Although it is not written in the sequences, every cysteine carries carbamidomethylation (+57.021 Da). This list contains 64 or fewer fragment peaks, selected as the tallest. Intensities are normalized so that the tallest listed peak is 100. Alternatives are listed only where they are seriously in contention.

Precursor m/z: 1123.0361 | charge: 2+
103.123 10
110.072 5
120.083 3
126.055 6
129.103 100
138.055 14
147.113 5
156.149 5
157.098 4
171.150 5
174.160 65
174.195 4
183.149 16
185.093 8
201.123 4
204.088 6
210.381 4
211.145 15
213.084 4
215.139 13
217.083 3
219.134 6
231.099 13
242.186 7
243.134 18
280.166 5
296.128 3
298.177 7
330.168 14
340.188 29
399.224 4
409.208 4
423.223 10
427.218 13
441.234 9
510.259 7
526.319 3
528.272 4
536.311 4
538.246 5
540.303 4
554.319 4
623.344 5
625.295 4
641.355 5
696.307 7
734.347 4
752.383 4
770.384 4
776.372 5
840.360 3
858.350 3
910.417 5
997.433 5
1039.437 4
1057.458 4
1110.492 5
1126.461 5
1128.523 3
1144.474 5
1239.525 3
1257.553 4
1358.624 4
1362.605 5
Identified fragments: y2 +VT 219.134, y13 1362.605, b2 +IE 243.134, b3 +S 330.168, b4 +P 427.218, b5 +L 540.303, b7 +ET 770.384, y2-H2O 201.123, y12-H2O 1257.553, b4-H2O 409.208, b7-H2O 752.383, a2 215.139, a4 399.224, imm. H 110.072
Best match: IESPLETLSAQNHSASMTEVT (0.85) or none of these (0.15)
Mods: none
Chemical formula: C93H153N25O37S
Precursor error: -0.2 ppm
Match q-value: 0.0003
Species: Rattus norvegicus
Observed mass: 2244.058 Da

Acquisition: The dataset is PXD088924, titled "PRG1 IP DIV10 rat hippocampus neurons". Sample species: Rattus norvegicus. Conditions of this sample: material: primary hippocampal neurons, immunoprecipitate; time: 10 days in vitro. Peptides were produced with trypsin as the protease. Mass spectrometer: Q Exactive HF-X. The peak lists were processed by MaxQuant, which moves fragments of known charge to their 1+ m/z.